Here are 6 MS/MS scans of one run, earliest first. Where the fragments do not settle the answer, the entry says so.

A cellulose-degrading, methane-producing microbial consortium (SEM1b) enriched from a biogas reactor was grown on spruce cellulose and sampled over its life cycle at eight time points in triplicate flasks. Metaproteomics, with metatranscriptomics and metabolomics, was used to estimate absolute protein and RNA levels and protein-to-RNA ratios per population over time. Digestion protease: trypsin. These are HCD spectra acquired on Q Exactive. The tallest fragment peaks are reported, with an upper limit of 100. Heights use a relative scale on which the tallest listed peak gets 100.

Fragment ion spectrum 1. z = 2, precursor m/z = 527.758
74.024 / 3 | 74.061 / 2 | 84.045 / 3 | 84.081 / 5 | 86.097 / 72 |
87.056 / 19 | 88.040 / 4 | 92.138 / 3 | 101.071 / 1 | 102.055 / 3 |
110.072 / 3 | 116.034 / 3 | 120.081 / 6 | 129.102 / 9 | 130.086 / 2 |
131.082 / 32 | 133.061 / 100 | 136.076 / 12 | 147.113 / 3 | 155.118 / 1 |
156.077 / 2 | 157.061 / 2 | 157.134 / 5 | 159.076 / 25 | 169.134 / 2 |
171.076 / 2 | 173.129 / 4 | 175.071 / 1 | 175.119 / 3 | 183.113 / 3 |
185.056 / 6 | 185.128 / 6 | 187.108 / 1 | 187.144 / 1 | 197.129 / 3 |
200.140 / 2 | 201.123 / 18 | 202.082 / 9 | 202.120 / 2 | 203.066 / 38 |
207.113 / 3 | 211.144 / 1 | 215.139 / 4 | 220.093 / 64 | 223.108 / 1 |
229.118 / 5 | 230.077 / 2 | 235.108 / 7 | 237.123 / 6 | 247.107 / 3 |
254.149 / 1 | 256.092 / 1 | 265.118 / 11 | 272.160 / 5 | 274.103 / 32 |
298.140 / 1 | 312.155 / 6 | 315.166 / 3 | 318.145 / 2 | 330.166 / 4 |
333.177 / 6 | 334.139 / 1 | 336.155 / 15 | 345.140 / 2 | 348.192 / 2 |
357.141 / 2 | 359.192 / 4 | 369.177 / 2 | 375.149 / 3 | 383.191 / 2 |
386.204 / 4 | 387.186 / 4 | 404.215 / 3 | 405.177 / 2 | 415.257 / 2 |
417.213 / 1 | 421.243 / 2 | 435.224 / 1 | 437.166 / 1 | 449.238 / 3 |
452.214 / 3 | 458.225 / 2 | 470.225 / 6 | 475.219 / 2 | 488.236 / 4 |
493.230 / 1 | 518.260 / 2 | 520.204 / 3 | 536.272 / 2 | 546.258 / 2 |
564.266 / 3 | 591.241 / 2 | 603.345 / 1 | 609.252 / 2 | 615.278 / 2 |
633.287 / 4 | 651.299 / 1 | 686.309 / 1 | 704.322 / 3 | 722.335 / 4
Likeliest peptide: SADITYALSN, 99%
PTMs: none; Source protein: 3-oxoacyl-[acyl-carrier-protein] synthase 2 (Cthe_0932, A3DDY7); Neutral mass: 1053.501 Da; Termini: one end was not made by the enzyme; Order not fixed by the main ion series: S1-A2
Fragment annotation:
- y1, 133.061
- y2, 220.093
- y3, 333.177
- y4, 404.215
- b2, 159.076
- b3, 274.103
- b4, 387.186
- b5, 488.236
- b6, 651.299
- b7, 722.335
- y1-NH3, 116.034
- y2-H2O, 202.082
- y2-NH3, 203.066
- y3-H2O, 315.166
- y4-H2O, 386.204
- b3-H2O, 256.092
- b4-H2O, 369.177
- b5-H2O, 470.225
- b6-H2O, 633.287
- b7-H2O, 704.322
- a2, 131.082
- a4, 359.192
- int. AL-CO, 157.134
- int. LS-CO, 173.129
- int. LS-H2O, 183.113
- int. AL, 185.128
- int. IT-CO, 187.144
- int. IT-H2O, 197.129
- int. LS, 201.123
- int. YA-CO, 207.113
- int. IT, 215.139
- int. DI, 229.118
- int. YA, 235.108
- int. TY-CO, 237.123
- int. TY-H2O, 247.107
- int. ALS-H2O, 254.149
- int. TY, 265.118
- int. ALS, 272.160
- int. DIT-H2O, 312.155
- int. TYA-H2O, 318.145
- int. DIT, 330.166
- int. TYA, 336.155
- int. YAL, 348.192
- int. YALS, 435.224
- int. ITYA, 449.238
- int. DITY, 493.230
- T immonium, 74.061
- L/I immonium, 86.097
- N immonium, 87.056
- D immonium, 88.040
- Y immonium, 136.076

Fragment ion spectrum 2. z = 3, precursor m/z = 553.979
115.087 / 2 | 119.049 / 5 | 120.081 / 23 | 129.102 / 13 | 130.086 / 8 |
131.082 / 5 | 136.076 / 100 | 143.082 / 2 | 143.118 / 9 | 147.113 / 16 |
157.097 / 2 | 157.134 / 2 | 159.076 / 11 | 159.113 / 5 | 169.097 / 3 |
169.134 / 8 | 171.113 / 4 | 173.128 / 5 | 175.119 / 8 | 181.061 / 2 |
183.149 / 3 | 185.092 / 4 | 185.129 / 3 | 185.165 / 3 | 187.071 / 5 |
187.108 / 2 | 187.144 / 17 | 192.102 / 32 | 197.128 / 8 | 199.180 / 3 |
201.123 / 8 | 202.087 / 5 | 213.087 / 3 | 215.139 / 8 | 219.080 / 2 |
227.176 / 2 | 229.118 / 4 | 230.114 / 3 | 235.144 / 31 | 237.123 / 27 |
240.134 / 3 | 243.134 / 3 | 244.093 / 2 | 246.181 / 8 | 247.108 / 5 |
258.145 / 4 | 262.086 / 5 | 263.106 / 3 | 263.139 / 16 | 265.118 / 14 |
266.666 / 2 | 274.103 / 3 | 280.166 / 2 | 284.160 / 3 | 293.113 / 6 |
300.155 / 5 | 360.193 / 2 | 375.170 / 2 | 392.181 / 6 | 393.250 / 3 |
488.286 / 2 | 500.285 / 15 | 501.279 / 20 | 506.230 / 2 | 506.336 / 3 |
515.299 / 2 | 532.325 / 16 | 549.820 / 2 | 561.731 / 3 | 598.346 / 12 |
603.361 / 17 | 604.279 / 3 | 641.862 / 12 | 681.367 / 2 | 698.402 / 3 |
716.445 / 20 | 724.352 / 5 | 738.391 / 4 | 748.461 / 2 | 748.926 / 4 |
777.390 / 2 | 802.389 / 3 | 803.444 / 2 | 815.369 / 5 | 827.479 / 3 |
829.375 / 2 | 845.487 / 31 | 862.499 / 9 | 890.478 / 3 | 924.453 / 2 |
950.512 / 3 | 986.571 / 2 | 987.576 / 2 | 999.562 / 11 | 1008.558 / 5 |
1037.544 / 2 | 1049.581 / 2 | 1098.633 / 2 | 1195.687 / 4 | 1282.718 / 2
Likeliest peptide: YTISPVHNLELFVK, 99%
PTMs: none; Source protein: Conserved carboxylase region (Cthe_0701, A3DDA7); Neutral mass: 1658.915 Da; Termini: one end was not made by the enzyme; Order not fixed by the main ion series: L9-E10
Fragment annotation:
- y1, 147.113
- y2, 246.181
- y3, 393.250
- y3++, 197.128
- y4, 506.336
- y6, 748.461
- y7, 862.499
- y8, 999.562
- y8++, 500.285
- y9, 1098.633
- y9++, 549.820
- y10, 1195.687
- y10++, 598.346
- y11, 1282.718
- y11++, 641.862
- y12++, 698.402
- y13++, 748.926
- b2, 265.118
- y1-H2O, 129.102
- y1-NH3, 130.086
- b2-H2O, 247.108
- b3-H2O, 360.193
- a2, 237.123
- int. SP-CO, 157.097
- int. IS-CO, 173.128
- int. SP, 185.092
- int. TI-CO, 187.144
- int. IS, 201.123
- int. TI, 215.139
- int. LE, 243.134
- int. SPV, 284.160
- F immonium, 120.081
- Y immonium, 136.076

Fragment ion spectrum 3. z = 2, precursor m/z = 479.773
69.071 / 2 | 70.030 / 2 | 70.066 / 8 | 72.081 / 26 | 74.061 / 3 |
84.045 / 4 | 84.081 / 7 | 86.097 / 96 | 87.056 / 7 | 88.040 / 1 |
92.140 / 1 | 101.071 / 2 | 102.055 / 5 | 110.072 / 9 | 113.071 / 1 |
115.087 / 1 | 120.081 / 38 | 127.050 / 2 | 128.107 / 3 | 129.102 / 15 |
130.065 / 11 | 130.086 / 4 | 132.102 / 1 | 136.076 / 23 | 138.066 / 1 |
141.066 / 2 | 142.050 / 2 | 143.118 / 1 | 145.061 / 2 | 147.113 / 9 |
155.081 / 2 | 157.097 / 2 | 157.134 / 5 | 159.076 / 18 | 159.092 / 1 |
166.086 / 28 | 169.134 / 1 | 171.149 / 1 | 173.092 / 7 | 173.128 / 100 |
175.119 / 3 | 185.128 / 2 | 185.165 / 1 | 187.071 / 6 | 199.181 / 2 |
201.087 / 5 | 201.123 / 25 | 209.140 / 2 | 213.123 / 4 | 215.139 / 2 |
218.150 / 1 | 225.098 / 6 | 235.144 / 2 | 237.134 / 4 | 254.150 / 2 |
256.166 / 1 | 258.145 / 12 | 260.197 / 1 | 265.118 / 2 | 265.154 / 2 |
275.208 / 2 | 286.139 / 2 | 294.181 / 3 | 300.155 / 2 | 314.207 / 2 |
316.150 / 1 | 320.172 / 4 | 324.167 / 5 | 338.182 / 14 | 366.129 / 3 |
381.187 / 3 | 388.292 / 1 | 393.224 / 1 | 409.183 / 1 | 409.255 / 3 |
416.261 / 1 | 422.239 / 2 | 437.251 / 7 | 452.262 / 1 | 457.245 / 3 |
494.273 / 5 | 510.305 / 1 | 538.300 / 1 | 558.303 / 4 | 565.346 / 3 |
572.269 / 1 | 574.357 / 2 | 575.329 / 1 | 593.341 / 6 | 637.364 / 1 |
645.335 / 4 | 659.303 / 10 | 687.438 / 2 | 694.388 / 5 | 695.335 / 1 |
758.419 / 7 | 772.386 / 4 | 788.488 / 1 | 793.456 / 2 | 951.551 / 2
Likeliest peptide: SLLSHVGVF, 80%
Neutral mass: 957.531 Da
Fragment annotation:
- y1, 166.086
- y2, 265.154
- y5, 558.303
- y6, 645.335
- y7, 758.419
- b2, 201.123
- b3, 314.207
- b5, 538.300
- b6, 637.364
- b7, 694.388
- b8, 793.456
- a2, 173.128
- a5, 510.305
- int. VG-CO, 129.102
- int. VG, 157.097
- int. HV-CO, 209.140
- int. SH, 225.098
- int. HV, 237.134
- int. VGV, 256.166
- int. LSH-H2O, 320.172
- int. SHV, 324.167
- int. LSH, 338.182
- int. SHVG, 381.187
- int. HVGV, 393.224
- int. LSHV, 437.251
- V immonium, 72.081
- L/I immonium, 86.097
- H immonium, 110.072
- F immonium, 120.081

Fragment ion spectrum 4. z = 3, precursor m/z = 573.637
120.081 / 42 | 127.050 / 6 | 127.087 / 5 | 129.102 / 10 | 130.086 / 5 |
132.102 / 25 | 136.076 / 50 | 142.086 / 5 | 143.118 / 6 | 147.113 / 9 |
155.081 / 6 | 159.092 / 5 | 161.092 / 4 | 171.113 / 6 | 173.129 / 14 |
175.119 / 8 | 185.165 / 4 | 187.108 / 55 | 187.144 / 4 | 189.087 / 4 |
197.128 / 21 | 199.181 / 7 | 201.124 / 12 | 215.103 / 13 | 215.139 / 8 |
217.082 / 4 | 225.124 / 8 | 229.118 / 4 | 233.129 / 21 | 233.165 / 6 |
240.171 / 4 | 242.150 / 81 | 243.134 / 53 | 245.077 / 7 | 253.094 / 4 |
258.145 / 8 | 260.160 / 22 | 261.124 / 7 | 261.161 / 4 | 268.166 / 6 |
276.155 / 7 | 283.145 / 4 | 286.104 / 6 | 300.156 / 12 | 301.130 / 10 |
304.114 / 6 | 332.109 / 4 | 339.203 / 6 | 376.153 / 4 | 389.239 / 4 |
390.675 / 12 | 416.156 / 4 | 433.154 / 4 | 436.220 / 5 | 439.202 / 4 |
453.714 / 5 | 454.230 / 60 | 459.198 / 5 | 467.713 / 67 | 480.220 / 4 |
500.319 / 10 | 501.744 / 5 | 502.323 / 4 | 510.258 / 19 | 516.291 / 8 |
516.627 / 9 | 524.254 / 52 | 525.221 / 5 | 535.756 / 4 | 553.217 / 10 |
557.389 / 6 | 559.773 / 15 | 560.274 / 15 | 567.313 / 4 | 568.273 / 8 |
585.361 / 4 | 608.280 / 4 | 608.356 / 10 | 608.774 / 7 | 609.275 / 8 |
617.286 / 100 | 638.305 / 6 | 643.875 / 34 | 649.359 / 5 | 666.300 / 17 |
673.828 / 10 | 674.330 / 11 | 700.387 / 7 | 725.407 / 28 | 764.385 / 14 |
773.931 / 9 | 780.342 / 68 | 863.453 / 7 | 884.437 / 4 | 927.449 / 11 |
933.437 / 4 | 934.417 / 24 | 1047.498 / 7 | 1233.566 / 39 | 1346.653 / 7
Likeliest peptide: YHDHINPGLADLLQL, 99%
PTMs: none; Source protein: Putrescine aminotransferase (Putrescine--2-oxoglutaricacid transaminase) (PATase) (PAT) (COPRO5265_0652, B5Y8A4); Neutral mass: 1717.889 Da; Termini: one end was not made by the enzyme; Order not fixed by the main ion series: Y1-H2
Fragment annotation:
- y1, 132.102
- y2, 260.160
- b2, 301.130
- b3, 416.156
- b4, 553.217
- b5, 666.300
- b6, 780.342
- b6++, 390.675
- b7++, 439.202
- b8, 934.417
- b8++, 467.713
- b9, 1047.498
- b9++, 524.254
- b10++, 559.773
- b11, 1233.566
- b11++, 617.286
- b12, 1346.653
- b12++, 673.828
- y2-H2O, 242.150
- y2-NH3, 243.134
- b8-NH3++, 459.198
- b11-H2O++, 608.280
- b11-NH3++, 608.774
- a4, 525.221
- a5, 638.305
- int. PG-CO, 127.087
- int. GL-CO, 143.118
- int. PG, 155.081
- int. GL, 171.113
- int. DL-CO, 201.124
- int. DL, 229.118
- int. HD, 253.094
- int. PGL, 268.166
- int. LAD, 300.156
- int. PGLA, 339.203
- int. PGLAD, 454.230
- int. DHIN, 480.220
- int. PGLADL, 567.313
- Y immonium, 136.076
- b10++ isotope, 560.274
- b11-NH3++ isotope, 609.275
- b12++ isotope, 674.330

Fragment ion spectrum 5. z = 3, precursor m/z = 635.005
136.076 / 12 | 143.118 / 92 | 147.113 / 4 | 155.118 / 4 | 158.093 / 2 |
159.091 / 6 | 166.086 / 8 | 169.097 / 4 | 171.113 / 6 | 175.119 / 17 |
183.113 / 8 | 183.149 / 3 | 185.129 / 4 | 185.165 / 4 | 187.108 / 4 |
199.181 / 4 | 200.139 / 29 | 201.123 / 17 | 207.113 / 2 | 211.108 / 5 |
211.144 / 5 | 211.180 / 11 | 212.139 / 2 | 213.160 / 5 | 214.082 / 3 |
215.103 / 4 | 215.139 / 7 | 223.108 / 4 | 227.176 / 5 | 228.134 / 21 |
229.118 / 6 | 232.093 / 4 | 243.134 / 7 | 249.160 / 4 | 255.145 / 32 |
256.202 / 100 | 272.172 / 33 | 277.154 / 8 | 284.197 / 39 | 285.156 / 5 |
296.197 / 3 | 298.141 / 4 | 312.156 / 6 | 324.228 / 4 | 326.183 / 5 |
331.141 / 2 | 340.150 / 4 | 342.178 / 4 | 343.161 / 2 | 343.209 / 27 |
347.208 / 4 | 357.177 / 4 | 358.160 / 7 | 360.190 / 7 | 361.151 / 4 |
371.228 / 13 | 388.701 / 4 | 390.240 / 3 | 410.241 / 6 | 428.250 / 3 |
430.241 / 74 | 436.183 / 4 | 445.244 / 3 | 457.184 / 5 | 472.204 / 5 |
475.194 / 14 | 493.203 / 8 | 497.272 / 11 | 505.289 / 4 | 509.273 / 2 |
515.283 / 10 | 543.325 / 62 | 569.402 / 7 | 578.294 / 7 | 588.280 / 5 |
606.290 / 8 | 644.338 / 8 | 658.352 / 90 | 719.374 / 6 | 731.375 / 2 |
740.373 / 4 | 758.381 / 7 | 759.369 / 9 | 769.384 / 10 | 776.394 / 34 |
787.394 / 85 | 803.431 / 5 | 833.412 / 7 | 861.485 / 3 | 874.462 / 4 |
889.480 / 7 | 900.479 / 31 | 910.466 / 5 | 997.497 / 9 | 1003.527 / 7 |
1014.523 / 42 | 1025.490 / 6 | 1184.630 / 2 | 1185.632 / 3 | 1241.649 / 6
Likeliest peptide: [+57.0215]-LISGSFGGINLEDISAPR, 65%; [+57.0215]-LLSGSFGGINLEDISAPR, 15%
Leucine and isoleucine cannot be told apart here.
Neutral mass: 1901.993 Da
Fragment annotation, taking the likeliest candidate:
- y1, 175.119
- y2, 272.172
- y3, 343.209
- y4, 430.241
- y5, 543.325
- y6, 658.352
- y7, 787.394
- y8, 900.479
- y9, 1014.523
- y11, 1184.630
- y12, 1241.649
- b1, 171.113
- b2, 284.197
- b3, 371.228
- b4, 428.250
- b5, 515.283
- b7, 719.374
- b8, 776.394
- b9, 889.480
- b10, 1003.527
- y1-NH3, 158.093
- y2-NH3, 255.145
- y3-NH3, 326.183
- y4-NH3++, 207.113
- y7-H2O, 769.384
- y9-NH3, 997.497
- b4-H2O, 410.241
- b5-H2O, 497.272
- b6-H2O, 644.338
- b8-H2O, 758.381
- a1, 143.118
- a2, 256.202
- a9, 861.485
- int. AP, 169.097
- int. IS-H2O, 183.113
- int. IN-CO, 200.139
- int. IS, 201.123
- int. SGS-H2O, 214.082
- int. LE-CO, 215.139
- int. IN, 228.134
- int. DI, 229.118
- int. SGS, 232.093
- int. LE, 243.134
- int. GIN, 285.156
- int. LED-H2O, 340.150
- int. GGIN, 342.178
- int. NLE, 357.177
- int. LED, 358.160
- int. NLED, 472.204

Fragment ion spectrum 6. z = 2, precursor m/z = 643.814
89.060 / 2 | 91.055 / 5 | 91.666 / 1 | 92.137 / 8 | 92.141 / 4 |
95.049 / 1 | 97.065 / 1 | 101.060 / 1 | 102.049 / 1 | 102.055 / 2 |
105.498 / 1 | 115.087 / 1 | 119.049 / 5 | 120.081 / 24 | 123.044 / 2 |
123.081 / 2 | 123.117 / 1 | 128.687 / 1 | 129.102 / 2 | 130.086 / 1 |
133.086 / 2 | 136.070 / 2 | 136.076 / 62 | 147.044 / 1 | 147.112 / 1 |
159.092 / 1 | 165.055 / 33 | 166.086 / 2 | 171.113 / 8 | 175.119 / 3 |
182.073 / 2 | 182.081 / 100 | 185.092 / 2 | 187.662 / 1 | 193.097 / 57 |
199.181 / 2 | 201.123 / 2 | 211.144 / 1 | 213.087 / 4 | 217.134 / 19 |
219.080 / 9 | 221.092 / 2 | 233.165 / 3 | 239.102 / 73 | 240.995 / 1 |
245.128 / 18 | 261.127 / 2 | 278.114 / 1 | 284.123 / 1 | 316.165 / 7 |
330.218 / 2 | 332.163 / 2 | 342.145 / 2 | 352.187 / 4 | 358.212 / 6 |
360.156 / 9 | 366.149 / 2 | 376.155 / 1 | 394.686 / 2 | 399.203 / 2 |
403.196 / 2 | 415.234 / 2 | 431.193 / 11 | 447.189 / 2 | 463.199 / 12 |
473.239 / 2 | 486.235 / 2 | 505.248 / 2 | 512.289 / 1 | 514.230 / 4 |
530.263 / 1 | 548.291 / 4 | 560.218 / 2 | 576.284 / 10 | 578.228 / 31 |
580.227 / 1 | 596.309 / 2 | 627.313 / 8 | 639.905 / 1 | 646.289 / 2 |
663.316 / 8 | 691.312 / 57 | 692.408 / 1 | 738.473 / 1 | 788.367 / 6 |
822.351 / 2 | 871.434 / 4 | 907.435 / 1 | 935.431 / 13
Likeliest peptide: DPFAM[+15.9949]LPFIGY, 99%
PTMs: oxidation on M5; Source protein: Phosphoenolpyruvate carboxykinase [GTP] (pckG, A3DJE3); Neutral mass: 1285.613 Da; Termini: one end was not made by the enzyme; Order not fixed by the main ion series: D1-P2
Fragment annotation:
- y1, 182.081
- y2, 239.102
- y3, 352.187
- y5, 596.309
- b2, 213.087
- b3, 360.156
- b4, 431.193
- b5, 578.228
- b6, 691.312
- b7, 788.367
- b8, 935.431
- y2-H2O, 221.092
- b3-H2O, 342.145
- b5-CH4SO, 514.230
- b5-H2O, 560.218
- b6-CH4SO, 627.313
- b8-CH4SO, 871.434
- a2, 185.092
- a3, 332.163
- a4, 403.196
- a6, 663.316
- a8, 907.435
- int. IG, 171.113
- int. LP, 211.144
- int. PF-CO, 217.134
- int. AM[+15.9949], 219.080
- int. PF, 245.128
- int. M[+15.9949]L, 261.127
- int. PFA, 316.165
- int. LPF, 358.212
- int. FAM[+15.9949], 366.149
- int. PFIG, 415.234
- int. PFAM[+15.9949], 463.199
- int. M[+15.9949]LPF, 505.248
- int. PFAM[+15.9949]L, 576.284
- F immonium, 120.081
- Y immonium, 136.076